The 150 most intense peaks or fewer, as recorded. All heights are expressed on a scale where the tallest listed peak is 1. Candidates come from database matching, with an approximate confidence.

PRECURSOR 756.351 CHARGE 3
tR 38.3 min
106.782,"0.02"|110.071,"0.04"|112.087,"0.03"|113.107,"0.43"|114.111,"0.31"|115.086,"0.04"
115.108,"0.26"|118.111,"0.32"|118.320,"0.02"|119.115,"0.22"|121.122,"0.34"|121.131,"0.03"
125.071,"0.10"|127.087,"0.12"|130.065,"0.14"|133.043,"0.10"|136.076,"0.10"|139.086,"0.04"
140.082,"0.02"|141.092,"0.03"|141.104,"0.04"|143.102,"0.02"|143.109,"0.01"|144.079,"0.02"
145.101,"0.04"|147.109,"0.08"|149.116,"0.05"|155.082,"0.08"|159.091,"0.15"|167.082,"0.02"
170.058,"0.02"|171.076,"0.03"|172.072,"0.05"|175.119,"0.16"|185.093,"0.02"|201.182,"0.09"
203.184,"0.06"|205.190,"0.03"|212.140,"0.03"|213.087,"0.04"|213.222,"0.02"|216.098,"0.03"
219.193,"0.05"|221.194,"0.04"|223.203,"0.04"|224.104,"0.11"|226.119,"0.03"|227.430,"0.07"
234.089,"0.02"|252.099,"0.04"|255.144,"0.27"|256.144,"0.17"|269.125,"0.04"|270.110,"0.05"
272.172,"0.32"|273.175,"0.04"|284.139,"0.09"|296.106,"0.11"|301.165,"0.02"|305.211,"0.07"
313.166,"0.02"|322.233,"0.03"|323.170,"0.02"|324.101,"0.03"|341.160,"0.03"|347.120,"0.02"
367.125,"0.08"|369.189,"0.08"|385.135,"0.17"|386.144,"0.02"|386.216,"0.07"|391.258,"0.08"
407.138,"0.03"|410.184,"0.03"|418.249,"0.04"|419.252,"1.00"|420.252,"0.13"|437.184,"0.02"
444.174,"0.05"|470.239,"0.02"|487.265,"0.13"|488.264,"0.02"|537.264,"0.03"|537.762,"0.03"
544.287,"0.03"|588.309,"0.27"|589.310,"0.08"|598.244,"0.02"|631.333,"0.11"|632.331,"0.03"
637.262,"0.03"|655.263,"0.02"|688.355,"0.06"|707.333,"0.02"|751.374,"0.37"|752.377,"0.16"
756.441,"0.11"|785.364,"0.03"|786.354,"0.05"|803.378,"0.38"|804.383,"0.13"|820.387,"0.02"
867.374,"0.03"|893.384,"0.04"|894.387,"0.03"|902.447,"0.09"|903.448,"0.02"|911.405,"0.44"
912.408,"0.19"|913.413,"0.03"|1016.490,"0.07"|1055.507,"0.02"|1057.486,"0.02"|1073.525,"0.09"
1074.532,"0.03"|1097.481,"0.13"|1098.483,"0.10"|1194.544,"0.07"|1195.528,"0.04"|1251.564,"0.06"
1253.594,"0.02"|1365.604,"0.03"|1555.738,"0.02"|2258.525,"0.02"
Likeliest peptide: (itraq8)-NPDGDVNGPWC(cam)YTTNPR (0.99)
Monoisotopic mass: 2266.0380 Da
Share of listed intensity explained: 80%
Backbone bonds with an ion: 15 of 16
From protein: Plasminogen (PLG, A0A452E7A0)
Residues: 540-556
Taxon: Capra hircus
Residues the ladder does not order: P2-D3
Explained peaks:
112.087 → immonium R-NH3
113.107 → reporter
114.111 → reporter
115.108 → reporter
118.111 → reporter
119.115 → reporter
121.122 → reporter
127.087 → internal GP-CO
133.043 → immonium C(cam)
136.076 → immonium Y
155.082 → internal GP
159.091 → immonium W
172.072 → internal NG
175.119 → y1
185.093 → internal PD-CO
213.087 → internal PD
216.098 → internal TN
255.144 → y2-NH3
256.144 → internal PW-CO
269.125 → internal NGP
270.110 → internal PDG
272.172 → y2
273.175 → y2 isotope
284.139 → internal PW
296.106 → internal C(cam)Y-CO
305.211 → intact tag
324.101 → internal C(cam)Y
341.160 → internal GPW
347.120 → internal WC(cam)
369.189 → y3-NH3
385.135 → internal PDGD
386.216 → y3
391.258 → a1
419.252 → b1
420.252 → b1 isotope
470.239 → y4-NH3
487.265 → y4
488.264 → y4 isotope
588.309 → y5
589.310 → y5 isotope
598.244 → internal PDGDVN
631.333 → b3
632.331 → b3 isotope
688.355 → b4
751.374 → y6
752.377 → y6 isotope
785.364 → b5-H2O
786.354 → b5-NH3
803.378 → b5
804.383 → b5 isotope
867.374 → y15-H2O++
893.384 → y7-H2O
894.387 → y7-H2O isotope
902.447 → b6
903.448 → b6 isotope
911.405 → y7
912.408 → y7 isotope
913.413 → y7 2nd isotope
1016.490 → b7
1055.507 → b8-H2O
1073.525 → b8
1074.532 → b8 isotope
1097.481 → y8
1098.483 → y8 isotope
1194.544 → y9
1251.564 → y10
1365.604 → y11

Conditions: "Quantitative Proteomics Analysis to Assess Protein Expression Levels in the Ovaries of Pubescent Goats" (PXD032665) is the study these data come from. The sample derives from Capra hircus. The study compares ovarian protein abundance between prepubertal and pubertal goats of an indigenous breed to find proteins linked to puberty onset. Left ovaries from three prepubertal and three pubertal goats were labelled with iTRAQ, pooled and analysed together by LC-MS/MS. Recorded for this sample: strain: Anhui white goat; material: ovary; itraq mix: prepubertal and pubertal ovaries. Digest: trypsin. The spectra were recorded on Q Exactive HF.